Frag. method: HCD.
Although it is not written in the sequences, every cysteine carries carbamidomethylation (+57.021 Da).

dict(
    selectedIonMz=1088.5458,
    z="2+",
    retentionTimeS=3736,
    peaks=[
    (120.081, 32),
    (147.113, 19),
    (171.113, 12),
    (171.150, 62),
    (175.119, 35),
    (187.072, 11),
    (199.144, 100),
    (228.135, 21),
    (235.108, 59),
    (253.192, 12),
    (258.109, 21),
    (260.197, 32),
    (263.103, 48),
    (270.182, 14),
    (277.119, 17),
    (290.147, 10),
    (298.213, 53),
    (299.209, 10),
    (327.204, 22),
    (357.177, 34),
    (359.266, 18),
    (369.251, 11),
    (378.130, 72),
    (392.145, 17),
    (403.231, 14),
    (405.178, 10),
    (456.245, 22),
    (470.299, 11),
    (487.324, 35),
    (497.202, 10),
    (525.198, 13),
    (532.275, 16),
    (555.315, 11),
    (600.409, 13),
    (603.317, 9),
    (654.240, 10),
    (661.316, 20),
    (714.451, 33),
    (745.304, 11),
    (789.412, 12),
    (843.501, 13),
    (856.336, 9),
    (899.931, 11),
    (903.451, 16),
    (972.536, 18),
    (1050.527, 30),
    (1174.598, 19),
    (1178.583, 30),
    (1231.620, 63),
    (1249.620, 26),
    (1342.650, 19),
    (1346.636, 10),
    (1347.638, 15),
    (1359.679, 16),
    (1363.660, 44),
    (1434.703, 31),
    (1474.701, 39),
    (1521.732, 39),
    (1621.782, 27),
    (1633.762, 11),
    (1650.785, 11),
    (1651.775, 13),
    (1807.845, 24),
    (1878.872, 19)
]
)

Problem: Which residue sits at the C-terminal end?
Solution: K (lysine).

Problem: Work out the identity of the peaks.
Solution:
imm(F)	120.081
y1	147.113
int(VA)	171.113
a2	171.150
int(GE)	187.072
b2	199.144
int(NI)	228.135
int(FD-CO)	235.108
int(AGE)	258.109
y2	260.197
int(FD)	263.103
int(VVA)	270.182
int(EF)	277.119
b3	298.213
int(VVAG)	327.204
int(ENI)	357.177
y3	359.266
b4	369.251
int(EFD)	392.145
int(AGEF)	405.178
y4-NH3	470.299
y4	487.324
b6	555.315
y5	600.409
y6	714.451
y7	843.501
y8	972.536
y10	1174.598
y11	1231.620
y12-NH3	1342.650
y12	1359.679
y13	1474.701
y14	1621.782
y16	1807.845
y17	1878.872

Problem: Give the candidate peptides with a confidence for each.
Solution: VVVAGEFDQGSDEENIQVLK (confidence 0.99)

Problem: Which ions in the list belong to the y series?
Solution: y1, y2, y3, y4, y5, y6, y7, y8, y10, y11, y12, y13, y14, y16 and y17.

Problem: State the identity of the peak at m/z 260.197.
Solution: The peak at m/z 260.197 belongs to y2, i.e. the last 2 residues (LK), charge 1+.

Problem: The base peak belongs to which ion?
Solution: m/z 199.144 is labelled b2, which refers to the first 2 residues (VV), charge 1+.